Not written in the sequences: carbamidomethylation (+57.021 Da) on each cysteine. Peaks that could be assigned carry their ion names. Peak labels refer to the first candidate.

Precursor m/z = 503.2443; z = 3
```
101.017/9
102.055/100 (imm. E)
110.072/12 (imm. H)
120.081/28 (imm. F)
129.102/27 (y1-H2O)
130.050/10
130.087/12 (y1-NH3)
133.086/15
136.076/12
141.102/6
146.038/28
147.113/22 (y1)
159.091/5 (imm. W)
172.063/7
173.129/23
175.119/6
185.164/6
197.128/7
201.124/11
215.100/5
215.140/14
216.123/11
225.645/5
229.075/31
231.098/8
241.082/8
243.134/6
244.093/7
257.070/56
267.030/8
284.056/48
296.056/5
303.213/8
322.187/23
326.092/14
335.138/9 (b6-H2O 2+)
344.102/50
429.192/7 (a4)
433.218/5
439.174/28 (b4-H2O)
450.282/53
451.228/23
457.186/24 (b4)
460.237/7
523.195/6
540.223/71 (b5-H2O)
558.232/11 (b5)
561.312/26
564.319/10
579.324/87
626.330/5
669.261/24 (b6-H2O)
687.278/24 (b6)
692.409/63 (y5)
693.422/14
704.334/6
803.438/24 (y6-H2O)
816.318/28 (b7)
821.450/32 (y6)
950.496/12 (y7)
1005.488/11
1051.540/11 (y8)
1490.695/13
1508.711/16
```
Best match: AHTM[+15.9949]TEEVLFWK [probable]
Calculated mass: 1506.7177 Da
Intensity explained: 44%
Bonds covered: 5 of 11
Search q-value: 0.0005
Protein: Clathrin heavy chain 1 isoform X1 (cltcl1, A0AC58G8Q5)

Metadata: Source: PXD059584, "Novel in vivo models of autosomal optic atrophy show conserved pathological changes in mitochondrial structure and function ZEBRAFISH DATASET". The sample derives from Danio rerio. Sample details: material: larval heads. The digesting enzyme was trypsin. The instrument was Q Exactive. These are deconvoluted peaks, so an ion of higher charge, the precursor included, can appear at its 1+ m/z.